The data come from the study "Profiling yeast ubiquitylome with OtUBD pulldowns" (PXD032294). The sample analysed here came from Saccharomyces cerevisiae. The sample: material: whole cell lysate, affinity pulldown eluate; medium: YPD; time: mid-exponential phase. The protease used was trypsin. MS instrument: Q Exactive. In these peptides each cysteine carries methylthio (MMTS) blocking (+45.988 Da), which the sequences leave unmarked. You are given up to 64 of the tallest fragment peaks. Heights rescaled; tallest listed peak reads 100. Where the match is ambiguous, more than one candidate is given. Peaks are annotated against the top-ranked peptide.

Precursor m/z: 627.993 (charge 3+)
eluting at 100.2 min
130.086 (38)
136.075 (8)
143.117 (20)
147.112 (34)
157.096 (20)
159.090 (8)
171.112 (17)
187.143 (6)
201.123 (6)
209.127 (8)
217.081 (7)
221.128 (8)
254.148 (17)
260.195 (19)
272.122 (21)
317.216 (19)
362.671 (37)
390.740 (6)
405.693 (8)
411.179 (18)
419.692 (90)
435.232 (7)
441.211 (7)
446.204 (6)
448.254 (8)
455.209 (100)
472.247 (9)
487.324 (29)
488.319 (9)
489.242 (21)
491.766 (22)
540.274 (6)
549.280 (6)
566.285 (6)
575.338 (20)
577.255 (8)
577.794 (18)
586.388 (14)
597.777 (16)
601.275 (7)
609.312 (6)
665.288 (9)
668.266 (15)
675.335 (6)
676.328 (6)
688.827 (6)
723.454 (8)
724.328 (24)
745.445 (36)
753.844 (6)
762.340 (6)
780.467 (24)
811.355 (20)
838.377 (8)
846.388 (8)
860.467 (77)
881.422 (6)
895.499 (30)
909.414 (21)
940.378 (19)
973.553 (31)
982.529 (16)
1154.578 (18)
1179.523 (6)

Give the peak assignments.
* 147.112 = y1 +K
* 260.195 = y2 +I
* 575.338 = y5 +SEV
* 745.445 = y7 +GL
* 860.467 = y8 +D
* 973.553 = y9 +I
* 472.247 = b4
* 609.312 = b5 +H
* 724.328 = b6 +D
* 362.671 = b6^2
* 838.377 = b7 +N
* 419.692 = b7^2
* 909.414 = b8 +A
* 455.209 = b8^2
* 597.777 = b11^2 +IDG
* 130.086 = y1-NH3
* 411.179 = b7-NH3^2
* 446.204 = b8-H2O^2
* 688.827 = b13-H2O^2
* 753.844 = b14-NH3^2
* 881.422 = a8
* 143.117 = internal GL-CO
* 171.112 = internal GL
* 201.123 = internal LS
* 217.081 = internal SE

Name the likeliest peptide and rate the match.
  IRSDHDNAIDGLSEVIK (0.99)

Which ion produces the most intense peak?
The peak at m/z 455.209 is assigned to b8^2, which represents the first 8 residues (IRSDHDNA), charge 2+.

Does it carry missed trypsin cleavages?
1 (after R2).

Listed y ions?
y1, y2, y5, y7, y8 and y9.

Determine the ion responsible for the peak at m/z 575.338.
The annotation at m/z 575.338 is y5, which stands for the last 5 residues (SEVIK), charge 1+.